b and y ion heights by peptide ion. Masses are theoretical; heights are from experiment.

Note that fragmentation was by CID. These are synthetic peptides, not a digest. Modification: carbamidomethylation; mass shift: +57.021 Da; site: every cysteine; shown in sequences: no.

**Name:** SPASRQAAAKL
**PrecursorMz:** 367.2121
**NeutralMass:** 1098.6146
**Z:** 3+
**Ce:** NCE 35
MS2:
132.102 3.3 y1
185.092 10.8 b2
201.639 0.6 y4++
250.135 1.6 b5++
256.129 3.3 b3
260.197 1.2 y2
301.187 0.7 y6++
314.164 4.4 b6++
331.234 2.0 y3
343.161 1.8 b4
349.683 6.1 b7++
379.238 3.4 y7++
385.201 1.4 b8++
402.271 5.2 y4
420.720 1.5 b9++
422.754 21.5 y8++
458.272 100.0 y9++
473.308 4.6 y5
484.767 5.2 b10++
499.262 0.9 b5
506.799 11.0 y10++
601.367 0.7 y6
627.321 0.1 b6
698.358 0.1 b7
769.395 0.3 b8
840.432 0.9 b9
915.537 0.1 y9

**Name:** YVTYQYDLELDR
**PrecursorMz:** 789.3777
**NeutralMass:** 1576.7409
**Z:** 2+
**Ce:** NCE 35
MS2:
263.139 16.9 b2
290.146 7.4 y2
364.187 20.6 b3
403.230 22.8 y3
462.227 1.1 y7++
526.256 5.3 y8++
527.250 8.7 b4
532.273 30.8 y4
607.788 6.8 y9++
645.357 19.9 y5
655.309 29.2 b5
658.312 55.7 y10++
707.846 5.2 y11++
760.384 58.9 y6
818.372 12.5 b6
923.447 100.0 y7
933.399 7.4 b7
1046.483 12.5 b8
1051.505 80.6 y8
1175.526 12.5 b9
1214.569 46.8 y9
1288.610 7.9 b10
1315.616 88.8 y10
1403.637 5.8 b11
1414.685 0.7 y11

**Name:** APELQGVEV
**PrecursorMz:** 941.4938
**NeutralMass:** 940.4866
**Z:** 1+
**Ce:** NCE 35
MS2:
298.140 2.7 b3
411.224 4.0 b4
531.277 15.7 y5
539.282 38.0 b5
596.304 19.1 b6
644.361 13.8 y6
695.372 100.0 b7
824.415 99.3 b8
870.457 3.6 y8

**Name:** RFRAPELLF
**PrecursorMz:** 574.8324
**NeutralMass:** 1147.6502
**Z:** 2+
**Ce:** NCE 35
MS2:
166.086 5.8 y1
266.161 1.1 b4++
279.170 21.7 y2
304.177 4.0 b2
314.688 6.1 b5++
379.209 89.8 b6++
392.254 7.0 y3
423.248 0.6 y7++
435.751 77.2 b7++
460.278 14.1 b3
492.293 100.0 b8++
496.782 6.9 y8++
521.297 1.7 y4
531.315 10.9 b4
618.350 9.6 y5
628.368 0.9 b5
689.387 6.2 y6
757.410 2.2 b6
845.488 5.3 y7
870.494 7.6 b7
983.578 6.4 b8
992.556 11.5 y8

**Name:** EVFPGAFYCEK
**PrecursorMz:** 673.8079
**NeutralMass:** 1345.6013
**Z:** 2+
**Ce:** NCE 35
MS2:
229.118 7.5 b2
276.155 0.9 y2
376.187 11.2 b3
409.181 0.2 y6++
436.186 4.8 y3
473.239 2.7 b4
486.218 100.0 y8++
530.261 0.9 b5
559.752 81.1 y9++
599.249 15.4 y4
601.298 4.3 b6
609.287 0.8 y10++
746.318 23.7 y5
748.366 3.8 b7
817.355 3.7 y6
874.376 6.4 y7
911.430 1.0 b8
971.429 86.1 y8
1071.460 0.5 b9
1118.498 11.9 y9
1200.503 0.6 b10

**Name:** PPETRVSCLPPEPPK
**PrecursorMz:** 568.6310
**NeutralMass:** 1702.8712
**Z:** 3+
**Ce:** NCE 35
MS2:
171.113 0.1 y3++
195.113 2.5 b2
244.166 8.9 y2
284.160 0.4 y5++
291.156 0.7 b5++
324.155 9.4 b3
332.687 4.4 y6++
340.690 1.0 b6++
341.218 43.3 y3
384.206 1.4 b7++
389.229 1.4 y7++
425.203 2.0 b4
464.221 4.5 b8++
469.244 1.3 y8++
470.261 1.0 y4
512.760 2.7 y9++
520.763 11.1 b9++
562.294 9.4 y10++
581.304 0.9 b5
617.816 2.4 b11++
640.345 1.3 y11++
664.366 12.7 y6
680.373 1.9 b6
682.337 100.0 b12++
690.869 8.9 y12++
730.864 30.1 b13++
755.390 10.8 y13++
767.405 1.1 b7
777.451 1.7 y7
779.390 1.4 b14++
803.917 70.2 y14++
927.435 0.8 b8
937.481 0.3 y8
1024.513 0.6 y9
1040.519 12.5 b9
1123.582 0.3 y10
1137.572 0.4 b10
1234.625 0.1 b11
1279.683 0.1 y11
1363.667 0.6 b12
1380.730 0.1 y12

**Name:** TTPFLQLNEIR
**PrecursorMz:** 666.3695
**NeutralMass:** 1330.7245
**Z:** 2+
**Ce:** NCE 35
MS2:
203.103 6.7 b2
288.203 26.2 y2
300.155 0.3 b3
322.690 0.1 y5++
386.719 0.2 y6++
417.246 15.9 y3
443.261 0.9 y7++
447.224 6.1 b4
516.795 2.0 y8++
531.289 46.9 y4
615.846 9.5 y10++
644.373 61.3 y5
688.366 12.7 b6
772.431 78.1 y6
801.451 17.7 b7
885.515 44.8 y7
915.493 5.7 b8
1032.584 13.1 y8
1044.536 14.7 b9
1129.636 100.0 y9
1157.620 16.4 b10
1230.684 0.1 y10

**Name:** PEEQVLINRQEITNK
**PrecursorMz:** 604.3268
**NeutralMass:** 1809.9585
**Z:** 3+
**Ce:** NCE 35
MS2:
227.103 15.8 b2
238.147 0.6 y4++
261.156 3.1 y2
302.669 1.3 y5++
356.145 13.2 b3
362.203 2.7 y3
366.698 3.6 y6++
444.749 2.7 y7++
475.287 8.0 y4
484.204 14.0 b4
501.770 9.3 y8++
540.296 3.2 b9++
558.312 17.2 y9++
583.272 25.0 b5
614.854 10.4 y10++
664.388 74.7 y11++
668.846 13.2 b11++
696.356 8.3 b6
725.388 8.0 b12++
728.418 65.8 y12++
732.389 2.0 y6
775.912 11.3 b13++
792.939 100.0 y13++
809.440 5.0 b7
832.934 7.7 b14++
857.460 44.5 y14++
888.490 1.0 y7
923.483 1.7 b8
1002.533 2.2 y8
1079.584 1.6 b9
1115.617 0.7 y9
1228.701 0.2 y10
1327.769 0.5 y11
1336.686 0.6 b11
1449.770 0.1 b12

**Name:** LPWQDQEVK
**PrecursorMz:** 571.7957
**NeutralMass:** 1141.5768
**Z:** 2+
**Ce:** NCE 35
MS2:
211.144 2.8 b2
246.181 9.9 y2
375.224 0.9 y3
397.223 2.9 b3
466.727 21.6 y7++
503.282 9.5 y4
515.254 100.0 y8++
525.282 2.0 b4
618.309 8.5 y5
640.309 9.3 b5
746.368 10.5 y6
768.367 1.1 b6
897.410 16.0 b7
932.447 23.4 y7
996.479 5.7 b8
1029.500 3.7 y8

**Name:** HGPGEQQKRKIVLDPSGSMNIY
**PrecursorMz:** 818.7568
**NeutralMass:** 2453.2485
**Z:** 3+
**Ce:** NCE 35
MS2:
292.140 0.1 b3
295.165 1.4 y2
349.162 0.2 b4
409.208 0.5 y3
478.204 2.5 b5
540.249 1.2 y4
606.263 1.5 b6
627.281 1.4 y5
630.352 3.0 b11++
679.886 6.2 b12++
684.302 2.1 y6
718.876 3.7 y13++
734.322 1.1 b7
736.428 24.9 b13++
771.334 2.6 y7
793.942 100.0 b14++
796.927 6.6 y14++
842.468 2.3 b15++
862.417 1.5 b8
868.387 55.3 y8
885.984 3.5 b16++
914.495 6.9 b17++
958.011 9.6 b18++
983.414 8.0 y9
989.033 2.9 y17++
1018.518 0.9 b9
1023.531 30.2 b19++
1053.554 1.3 y18++
1080.553 69.8 b20++
1096.498 1.5 y10
1130.591 27.8 y20++
1137.095 13.7 b21++
1146.613 0.8 b10
1159.102 16.7 y21++
1195.566 1.3 y11
1259.697 0.1 b11
1308.650 0.5 y12
1358.765 0.3 b12
1436.745 0.1 y13
1471.849 0.3 b13
1586.876 2.9 b14

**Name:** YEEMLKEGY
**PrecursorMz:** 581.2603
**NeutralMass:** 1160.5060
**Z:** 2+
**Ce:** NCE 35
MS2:
182.081 9.4 y1
239.103 6.4 y2
293.113 49.9 b2
305.166 0.2 y5++
368.145 5.1 y3
397.691 0.4 b6++
422.156 23.8 b3
435.207 1.9 y7++
462.213 0.8 b7++
490.723 26.6 b8++
496.240 44.1 y4
499.729 7.7 y8++
553.196 29.8 b4
609.324 33.0 y5
666.280 21.9 b5
740.365 30.4 y6
794.375 5.1 b6
869.407 100.0 y7
923.418 8.3 b7
980.439 21.0 b8
998.450 6.7 y8

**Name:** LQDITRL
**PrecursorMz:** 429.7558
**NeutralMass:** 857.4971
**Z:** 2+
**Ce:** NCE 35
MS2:
132.102 0.5 y1
242.150 37.6 b2
288.203 2.0 y2
357.177 9.7 b3
364.208 16.5 b6++
373.214 6.4 y6++
389.251 9.3 y3
470.261 3.4 b4
502.335 11.3 y4
571.309 0.7 b5
617.362 100.0 y5
727.410 1.5 b6
745.420 3.0 y6

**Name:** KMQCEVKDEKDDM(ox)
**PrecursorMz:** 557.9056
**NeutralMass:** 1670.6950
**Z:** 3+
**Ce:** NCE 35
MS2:
166.053 5.9 y1
194.604 0.2 b3++
260.143 2.1 b2
281.080 3.5 y2
327.126 0.4 y5++
339.141 0.7 b5++
384.639 1.0 y6++
388.201 2.0 b3
388.675 2.0 b6++
396.107 1.5 y3
448.687 9.5 y7++
498.221 57.7 y8++
510.236 9.5 b8++
524.202 10.3 y4
548.232 5.5 b4
562.742 0.6 y9++
574.757 2.7 b9++
638.805 5.6 b10++
642.758 6.4 y10++
653.245 9.8 y5
677.275 21.4 b5
696.318 11.9 b11++
706.787 14.2 y11++
753.832 45.9 b12++
768.272 27.4 y6
772.307 100.0 y12++
776.343 12.6 b6
896.367 7.1 y7
904.438 1.1 b7
995.435 1.3 y8
1019.465 0.6 b8
1124.478 0.4 y9
1148.507 1.0 b9
1276.602 0.1 b10
1284.508 0.8 y10
1391.629 0.1 b11
1412.567 0.1 y11